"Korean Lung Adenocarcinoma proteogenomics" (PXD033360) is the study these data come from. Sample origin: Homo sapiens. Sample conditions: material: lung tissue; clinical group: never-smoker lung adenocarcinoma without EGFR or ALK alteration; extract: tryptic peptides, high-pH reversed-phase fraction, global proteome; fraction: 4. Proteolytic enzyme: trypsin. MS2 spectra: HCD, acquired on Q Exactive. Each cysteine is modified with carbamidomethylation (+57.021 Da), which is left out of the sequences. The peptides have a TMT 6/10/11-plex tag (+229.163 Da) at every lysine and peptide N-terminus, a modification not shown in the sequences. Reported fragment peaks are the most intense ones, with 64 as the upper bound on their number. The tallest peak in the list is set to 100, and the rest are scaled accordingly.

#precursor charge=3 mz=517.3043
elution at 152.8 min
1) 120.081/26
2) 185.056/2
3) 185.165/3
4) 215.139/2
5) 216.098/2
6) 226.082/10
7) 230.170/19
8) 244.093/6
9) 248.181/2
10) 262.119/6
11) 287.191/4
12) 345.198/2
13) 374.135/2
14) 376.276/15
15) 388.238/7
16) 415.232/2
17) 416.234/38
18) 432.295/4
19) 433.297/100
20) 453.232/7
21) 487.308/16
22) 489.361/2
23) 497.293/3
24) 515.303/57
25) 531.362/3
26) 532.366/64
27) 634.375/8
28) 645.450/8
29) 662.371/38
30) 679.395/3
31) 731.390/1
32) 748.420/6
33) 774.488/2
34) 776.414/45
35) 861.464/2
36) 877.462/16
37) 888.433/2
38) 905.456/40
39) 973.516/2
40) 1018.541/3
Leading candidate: GEVFNELVGK
Match confidence: almost certain
Molecular formula: C65[13C]8H118N14[15N]2O20 | Theoretical neutral mass: 1548.8917 Da | Bond coverage: 9 of 9 | Protein match: Integrin beta-1 (ITGB1, P05556) | Position in protein: 229-238 | Protein's organism: Homo sapiens | Precursor neutral mass: 1548.891 Da | Order taken from the database: none
Assignments: 120.081 (imm F); 216.098 (internal NE-CO); 226.082 (internal NE-H2O); 230.170 (tag ion); 244.093 (internal NE); 262.119 (internal FN); 287.191 (b1); 376.276 (y1); 388.238 (a2); 416.234 (b2); 433.297 (y2); 487.308 (a3); 497.293 (b3-H2O); 515.303 (b3); 532.366 (y3); 634.375 (a4); 645.450 (y4); 662.371 (b4); 748.420 (a5); 774.488 (y5); 776.414 (b5); 877.462 (a6); 888.433 (b6-NH3); 905.456 (b6); 1018.541 (b7)